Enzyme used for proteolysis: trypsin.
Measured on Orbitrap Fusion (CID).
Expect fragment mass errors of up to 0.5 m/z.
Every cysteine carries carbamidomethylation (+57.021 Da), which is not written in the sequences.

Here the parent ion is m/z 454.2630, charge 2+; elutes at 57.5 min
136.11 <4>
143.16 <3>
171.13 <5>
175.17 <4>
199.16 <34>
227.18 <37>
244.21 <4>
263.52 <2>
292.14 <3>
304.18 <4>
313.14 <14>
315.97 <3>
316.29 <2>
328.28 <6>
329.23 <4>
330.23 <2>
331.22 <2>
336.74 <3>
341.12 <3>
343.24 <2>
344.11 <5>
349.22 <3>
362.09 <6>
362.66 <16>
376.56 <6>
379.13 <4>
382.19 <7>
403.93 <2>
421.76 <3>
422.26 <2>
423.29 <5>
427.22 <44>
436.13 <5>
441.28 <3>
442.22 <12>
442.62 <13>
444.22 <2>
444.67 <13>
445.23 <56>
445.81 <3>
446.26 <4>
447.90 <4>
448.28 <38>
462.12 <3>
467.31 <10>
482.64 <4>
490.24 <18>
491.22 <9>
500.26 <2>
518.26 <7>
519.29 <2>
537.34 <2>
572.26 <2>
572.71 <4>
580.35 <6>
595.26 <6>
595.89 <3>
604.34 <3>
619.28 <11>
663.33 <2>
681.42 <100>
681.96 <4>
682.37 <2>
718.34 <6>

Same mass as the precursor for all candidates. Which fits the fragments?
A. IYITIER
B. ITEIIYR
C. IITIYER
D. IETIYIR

IITIYER, listed as C.

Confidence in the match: secure
Fragment assignments:
175.17	y1+
304.18	y2+
467.31	y3+
580.35	y4+
681.42	y5+
227.18	b2+
328.28	b3+
441.28	b4+
604.34	b5+
423.29	b4-H2O+
199.16	a2+
445.23	prec-H2O++
136.11	imm(Y)